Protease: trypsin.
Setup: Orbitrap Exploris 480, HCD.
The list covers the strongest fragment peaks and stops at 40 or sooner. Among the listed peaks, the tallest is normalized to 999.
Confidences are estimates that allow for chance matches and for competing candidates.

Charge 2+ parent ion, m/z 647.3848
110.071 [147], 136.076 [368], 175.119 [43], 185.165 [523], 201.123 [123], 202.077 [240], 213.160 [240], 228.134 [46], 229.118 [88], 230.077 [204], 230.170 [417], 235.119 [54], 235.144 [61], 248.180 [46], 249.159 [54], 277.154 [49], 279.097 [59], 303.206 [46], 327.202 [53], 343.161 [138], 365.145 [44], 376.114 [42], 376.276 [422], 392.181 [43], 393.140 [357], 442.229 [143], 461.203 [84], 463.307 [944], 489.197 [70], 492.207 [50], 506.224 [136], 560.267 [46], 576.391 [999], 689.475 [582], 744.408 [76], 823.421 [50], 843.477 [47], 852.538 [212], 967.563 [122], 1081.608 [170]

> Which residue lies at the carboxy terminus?
K (lysine).

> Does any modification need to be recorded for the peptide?
Yes, the peptide is modified: a TMT 6/10/11-plex tag on K9.

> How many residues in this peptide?
9 residues.

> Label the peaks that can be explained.
376.276 (y1 +K(+229.16)) | 463.307 (y2 +S) | 576.391 (y3 +L) | 689.475 (y4 +L) | 852.538 (y5 +Y) | 967.563 (y6 +D) | 1081.608 (y7 +N) | 213.160 (b2 +VI) | 327.202 (b3 +N) | 442.229 (b4 +D) | 185.165 (a2) | 201.123 (internal-LS) | 228.134 (internal-IN) | 230.077 (internal-ND) | 249.159 (internal-YL-CO) | 277.154 (internal-YL) | 279.097 (internal-DY) | 343.161 (internal-IND) | 392.181 (internal-DYL) | 393.140 (internal-NDY) | 506.224 (internal-INDY) | 136.076 (imm(Y)) | 230.170 (tag ion)

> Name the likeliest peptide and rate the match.
VINDYLLSK(+229.16)
How sure: 99%

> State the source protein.
SIMPL domain-containing protein (EU348_19810, A0A411DSE7, Chryseobacterium indologenes), residues 77 to 85.